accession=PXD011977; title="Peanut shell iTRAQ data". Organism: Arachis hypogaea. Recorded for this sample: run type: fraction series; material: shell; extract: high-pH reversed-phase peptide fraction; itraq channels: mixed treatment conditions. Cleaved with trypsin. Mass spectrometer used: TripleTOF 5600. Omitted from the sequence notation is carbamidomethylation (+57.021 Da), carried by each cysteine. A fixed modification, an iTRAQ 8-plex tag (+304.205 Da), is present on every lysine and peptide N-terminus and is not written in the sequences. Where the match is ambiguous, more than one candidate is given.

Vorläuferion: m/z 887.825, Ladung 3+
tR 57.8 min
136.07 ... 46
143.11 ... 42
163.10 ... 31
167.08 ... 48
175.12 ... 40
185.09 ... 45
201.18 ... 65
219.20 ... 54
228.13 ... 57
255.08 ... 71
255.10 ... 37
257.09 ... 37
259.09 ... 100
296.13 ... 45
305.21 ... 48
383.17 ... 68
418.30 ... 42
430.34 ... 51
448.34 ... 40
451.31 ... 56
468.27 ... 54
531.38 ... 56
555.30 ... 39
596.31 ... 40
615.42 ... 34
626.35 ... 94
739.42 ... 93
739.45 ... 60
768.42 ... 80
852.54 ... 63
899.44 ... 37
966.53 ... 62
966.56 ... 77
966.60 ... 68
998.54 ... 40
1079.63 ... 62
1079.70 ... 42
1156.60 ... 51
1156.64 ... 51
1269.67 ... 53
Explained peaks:
175.12	y1 +R
768.42	y7
899.44	y8 +M
998.54	y9 +V
1156.60	y11 +SA
1269.67	y12 +L
468.27	b1 +Y
555.30	b2 +S
626.35	b3 +A
739.42	b4 +I
966.56	b6 +LN
1079.63	b7 +I
136.07	imm(Y)
Likeliest peptide: YSAILNIPSELSAVMAANHVTR
Certainty: 98%
Modified residues: only the fixed ones
Elemental formula: C110[13C]7H193N32[15N]O35S
Calculated mass: 2660.4263 Da
Explained intensity: 35%
Backbone bonds with an ion: 12 of 21
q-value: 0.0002
Observed mass: 2660.453 Da
Order not fixed by the main ion series: L5-N6, P8-E10, S12-A13, A16-T21